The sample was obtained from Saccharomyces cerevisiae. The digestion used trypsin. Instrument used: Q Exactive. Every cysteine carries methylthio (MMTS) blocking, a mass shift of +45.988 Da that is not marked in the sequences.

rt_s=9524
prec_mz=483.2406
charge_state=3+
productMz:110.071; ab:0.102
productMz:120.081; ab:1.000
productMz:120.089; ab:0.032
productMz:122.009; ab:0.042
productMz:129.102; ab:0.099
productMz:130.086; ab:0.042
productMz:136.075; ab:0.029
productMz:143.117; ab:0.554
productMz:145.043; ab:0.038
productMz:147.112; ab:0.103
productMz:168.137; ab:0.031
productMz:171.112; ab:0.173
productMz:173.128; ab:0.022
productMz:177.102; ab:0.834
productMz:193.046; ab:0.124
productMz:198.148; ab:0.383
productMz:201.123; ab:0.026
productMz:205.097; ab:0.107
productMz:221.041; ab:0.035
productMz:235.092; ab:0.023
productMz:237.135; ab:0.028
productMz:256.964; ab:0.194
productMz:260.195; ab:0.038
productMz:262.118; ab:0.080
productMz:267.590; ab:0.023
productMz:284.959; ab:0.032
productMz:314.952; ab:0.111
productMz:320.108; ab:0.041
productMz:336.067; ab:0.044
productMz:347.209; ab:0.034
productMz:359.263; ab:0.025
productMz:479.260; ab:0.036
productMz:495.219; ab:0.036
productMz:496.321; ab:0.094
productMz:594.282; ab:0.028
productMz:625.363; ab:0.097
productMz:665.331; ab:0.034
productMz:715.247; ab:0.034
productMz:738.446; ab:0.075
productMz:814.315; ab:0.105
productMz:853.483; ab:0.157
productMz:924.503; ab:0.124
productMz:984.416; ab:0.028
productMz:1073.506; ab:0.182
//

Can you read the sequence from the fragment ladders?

Precursor m/z 483.2406, charge 3+, neutral mass 1446.700 Da.

With water plus a proton (19.018) as the starting point, the y ladder from the C-terminus reads:
y1 147.112: +128.094 = K
y2 260.195: +113.083 = L/I
y3 359.263: +99.068 = V
y4 496.321: +137.058 = H
y5 625.363: +129.042 = E
y6 738.446: +113.083 = L/I
y8 924.503: +186.057 = a gap, perhaps A + D, or E + G
y9 1073.506: +149.003 = C(+45.99)
From the end of the y ladder to the whole peptide (MH+): 374.20 = residues not identified by this step

Here is the b series, read from the N-terminus and starting from a proton (1.007):
b2 205.097: +204.090 = a gap, perhaps F + G
b3 262.118: +57.021 = G

Joining the ladders at b 262.118 and y 1073.506: 113.09 = L/I

Together the steps give [204.090 Da]GLC[186.057 Da]LEHVLK, with each open stretch written as its mass. Mass does not tell L from I, so L stands for either.

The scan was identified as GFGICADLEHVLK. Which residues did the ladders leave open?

204.090 Da is GF, whose residues add up to 204.090.
186.057 Da is AD, whose residues add up to 186.064.
Peptide mass: 1446.700 Da (calculated).

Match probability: 0.99
Fragment ions: 147.112 y(1), 260.195 y(2), 359.263 y(3), 496.321 y(4), 625.363 y(5), 738.446 y(6), 924.503 y(8), 1073.506 y(9), 205.097 b(2), 262.118 b(3), 129.102 y(1)-H2O, 130.086 y(1)-NH3, 177.102 a(2), 143.117 internal-GI-CO, 171.112 internal-GI, 193.046 internal-CA-CO, 221.041 internal-CA, 237.135 internal-HV, 320.108 internal-GIC, 336.067 internal-CAD, 479.260 internal-LEHV, 495.219 internal-DLEH, 110.071 immonium H, 120.081 immonium F